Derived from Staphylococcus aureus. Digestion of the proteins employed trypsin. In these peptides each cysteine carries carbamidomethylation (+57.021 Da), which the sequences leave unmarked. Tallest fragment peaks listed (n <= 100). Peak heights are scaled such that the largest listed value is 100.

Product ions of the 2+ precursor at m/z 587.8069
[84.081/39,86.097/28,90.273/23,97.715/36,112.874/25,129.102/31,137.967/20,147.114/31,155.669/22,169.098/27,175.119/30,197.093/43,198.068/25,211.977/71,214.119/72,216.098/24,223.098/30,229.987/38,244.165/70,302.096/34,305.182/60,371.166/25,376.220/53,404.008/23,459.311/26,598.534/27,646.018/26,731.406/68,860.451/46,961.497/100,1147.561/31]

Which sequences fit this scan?
VNTENQIASAK
ID confidence: near certain, 99%

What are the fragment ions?
- 147.114: y1
- 305.182: y3
- 376.220: y4
- 731.406: y7
- 860.451: y8
- 961.497: y9
- 214.119: b2
- 129.102: y1-H2O
- 197.093: b2-NH3
- 216.098: int. NT
- 84.081: imm K-NH3
- 86.097: imm L/I